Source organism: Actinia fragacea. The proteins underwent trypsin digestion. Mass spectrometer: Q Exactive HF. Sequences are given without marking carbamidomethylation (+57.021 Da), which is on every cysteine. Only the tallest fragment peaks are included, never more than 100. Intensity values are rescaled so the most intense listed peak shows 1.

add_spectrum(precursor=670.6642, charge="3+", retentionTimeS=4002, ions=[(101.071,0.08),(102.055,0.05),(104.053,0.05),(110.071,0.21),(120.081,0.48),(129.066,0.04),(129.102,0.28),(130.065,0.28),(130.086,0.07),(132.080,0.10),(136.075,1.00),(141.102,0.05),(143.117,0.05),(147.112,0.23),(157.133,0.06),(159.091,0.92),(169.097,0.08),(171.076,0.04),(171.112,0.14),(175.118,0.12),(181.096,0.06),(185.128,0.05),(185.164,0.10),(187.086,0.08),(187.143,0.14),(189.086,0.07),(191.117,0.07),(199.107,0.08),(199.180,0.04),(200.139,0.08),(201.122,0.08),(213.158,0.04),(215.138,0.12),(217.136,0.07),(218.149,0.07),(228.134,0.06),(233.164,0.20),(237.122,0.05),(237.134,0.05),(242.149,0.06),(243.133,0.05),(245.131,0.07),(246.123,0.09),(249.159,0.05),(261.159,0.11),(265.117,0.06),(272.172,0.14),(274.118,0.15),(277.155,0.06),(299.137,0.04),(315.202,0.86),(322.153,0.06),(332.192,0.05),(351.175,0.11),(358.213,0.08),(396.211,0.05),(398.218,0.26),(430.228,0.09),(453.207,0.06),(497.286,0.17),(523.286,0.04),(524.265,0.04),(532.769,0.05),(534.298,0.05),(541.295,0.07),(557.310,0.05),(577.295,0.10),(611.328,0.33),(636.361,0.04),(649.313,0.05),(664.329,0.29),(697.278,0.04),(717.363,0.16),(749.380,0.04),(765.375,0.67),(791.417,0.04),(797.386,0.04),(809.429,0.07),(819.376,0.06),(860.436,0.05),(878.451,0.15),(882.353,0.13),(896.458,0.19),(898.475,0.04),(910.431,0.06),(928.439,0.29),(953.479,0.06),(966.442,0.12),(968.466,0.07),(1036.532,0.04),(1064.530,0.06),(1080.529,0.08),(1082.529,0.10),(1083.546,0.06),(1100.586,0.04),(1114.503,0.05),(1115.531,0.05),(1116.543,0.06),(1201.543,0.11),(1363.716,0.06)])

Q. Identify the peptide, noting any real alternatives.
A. FLHVNPTSWYTSFDPAK
P(correct): 99%

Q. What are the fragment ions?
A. 110.071 [H immonium], 120.081 [F immonium], 129.102 [y1-H2O+], 130.086 [y1-NH3+], 136.075 [Y immonium], 141.102 [internal PA-CO], 147.112 [y1+], 159.091 [W immonium], 169.097 [internal PA], 171.076 [internal TS-H2O], 171.112 [internal PT-CO], 181.096 [internal PT-H2O], 189.086 [internal TS], 199.107 [internal PT], 200.139 [y2-H2O+], 201.122 [y2-NH3+], 218.149 [y2+], 233.164 [a2+], 237.122 [internal YT-CO], 237.134 [internal HV], 246.123 [internal SW-CO], 261.159 [b2+], 265.117 [internal YT], 274.118 [internal SW], 315.202 [y3+], 351.175 [internal HVN], 396.211 [b7-H2O++], 398.218 [b3+], 430.228 [y4+], 497.286 [b4+], 532.769 [b9-H2O++], 577.295 [y5+], 611.328 [b5+], 664.329 [y6+], 765.375 [y7+], 791.417 [b7-H2O+], 809.429 [b7+], 878.451 [b8-H2O+], 896.458 [b8+], 910.431 [y8-H2O+], 928.439 [y8+], 1064.530 [b9-H2O+], 1082.529 [b9+], 1201.543 [y10+]

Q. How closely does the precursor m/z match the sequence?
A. Calculation gives m/z 670.6634, hence an error of +1.2 ppm.

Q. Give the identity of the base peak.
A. The peak at m/z 136.075 is Y immonium: the immonium ion of tyrosine.

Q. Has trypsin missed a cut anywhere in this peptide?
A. None were missed.